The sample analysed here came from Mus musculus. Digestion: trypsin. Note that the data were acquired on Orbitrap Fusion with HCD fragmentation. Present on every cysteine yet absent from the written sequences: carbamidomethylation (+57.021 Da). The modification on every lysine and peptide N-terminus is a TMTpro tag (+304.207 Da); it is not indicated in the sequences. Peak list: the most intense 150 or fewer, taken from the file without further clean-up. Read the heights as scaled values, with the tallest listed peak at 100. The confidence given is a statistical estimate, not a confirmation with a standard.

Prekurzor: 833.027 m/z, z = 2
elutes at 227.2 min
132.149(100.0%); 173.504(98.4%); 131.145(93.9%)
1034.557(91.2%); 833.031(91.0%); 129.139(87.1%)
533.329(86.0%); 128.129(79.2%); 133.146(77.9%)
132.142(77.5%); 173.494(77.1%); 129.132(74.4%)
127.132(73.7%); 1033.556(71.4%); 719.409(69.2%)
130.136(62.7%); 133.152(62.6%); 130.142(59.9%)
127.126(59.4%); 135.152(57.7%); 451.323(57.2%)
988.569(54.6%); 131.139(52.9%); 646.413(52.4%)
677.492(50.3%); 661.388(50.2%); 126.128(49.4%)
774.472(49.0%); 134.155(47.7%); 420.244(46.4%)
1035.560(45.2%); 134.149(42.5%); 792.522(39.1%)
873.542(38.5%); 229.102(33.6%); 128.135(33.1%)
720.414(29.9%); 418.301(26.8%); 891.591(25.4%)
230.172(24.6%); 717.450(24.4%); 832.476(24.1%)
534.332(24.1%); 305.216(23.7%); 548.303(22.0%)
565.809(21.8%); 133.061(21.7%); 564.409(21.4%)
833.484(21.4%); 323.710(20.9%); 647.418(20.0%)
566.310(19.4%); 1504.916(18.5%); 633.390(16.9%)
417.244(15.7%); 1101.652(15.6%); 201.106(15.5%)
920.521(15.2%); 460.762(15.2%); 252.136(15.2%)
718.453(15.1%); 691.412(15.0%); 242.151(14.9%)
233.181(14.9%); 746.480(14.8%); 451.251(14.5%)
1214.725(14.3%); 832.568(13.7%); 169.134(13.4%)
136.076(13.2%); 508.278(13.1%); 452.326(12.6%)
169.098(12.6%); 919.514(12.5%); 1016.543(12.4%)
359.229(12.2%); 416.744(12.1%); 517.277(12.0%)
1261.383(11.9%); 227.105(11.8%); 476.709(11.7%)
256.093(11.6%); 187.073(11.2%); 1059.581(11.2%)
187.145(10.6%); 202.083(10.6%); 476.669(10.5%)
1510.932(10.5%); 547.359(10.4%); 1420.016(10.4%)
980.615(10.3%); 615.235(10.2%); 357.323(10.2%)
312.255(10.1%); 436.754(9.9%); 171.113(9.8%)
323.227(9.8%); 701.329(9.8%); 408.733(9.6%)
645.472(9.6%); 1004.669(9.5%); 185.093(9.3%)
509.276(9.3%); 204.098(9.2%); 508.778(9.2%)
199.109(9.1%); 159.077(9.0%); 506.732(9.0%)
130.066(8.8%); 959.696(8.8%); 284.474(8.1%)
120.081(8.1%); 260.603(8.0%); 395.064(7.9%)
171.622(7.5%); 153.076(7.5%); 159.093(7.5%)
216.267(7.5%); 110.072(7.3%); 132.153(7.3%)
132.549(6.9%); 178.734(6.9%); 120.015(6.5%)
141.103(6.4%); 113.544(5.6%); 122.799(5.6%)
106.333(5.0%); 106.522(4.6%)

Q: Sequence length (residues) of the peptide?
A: It contains 9 residues.

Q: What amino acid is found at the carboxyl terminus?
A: K = lysine.

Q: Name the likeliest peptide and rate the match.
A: DQLIVDLLK - high

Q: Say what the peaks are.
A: {"451.323": "y1", "564.409": "y2", "677.492": "y3", "792.522": "y4", "891.591": "y5", "1004.669": "y6", "420.244": "b1", "548.303": "b2", "661.388": "b3", "774.472": "b4", "873.542": "b5", "988.569": "b6", "1101.652": "b7", "633.390": "a3", "746.480": "a4", "833.031": "prec 2+", "305.216": "cleaved tag", "126.128": "tag reporter", "127.126": "tag reporter", "127.132": "tag reporter", "128.129": "tag reporter", "128.135": "tag reporter", "129.132": "tag reporter", "129.139": "tag reporter", "130.136": "tag reporter", "130.142": "tag reporter", "131.139": "tag reporter", "131.145": "tag reporter", "132.142": "tag reporter", "132.149": "tag reporter", "132.153": "tag reporter", "133.146": "tag reporter", "133.152": "tag reporter", "134.149": "tag reporter", "134.155": "tag reporter", "135.152": "tag reporter", "452.326": "y1 isotope"}

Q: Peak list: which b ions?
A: b1, b2, b3, b4, b5, b6 and b7.

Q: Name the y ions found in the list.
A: y1, y2, y3, y4, y5 and y6.

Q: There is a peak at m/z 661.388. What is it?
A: m/z: 661.388 | Ion: b3 | Description: the first 3 residues (DQL), charge 1+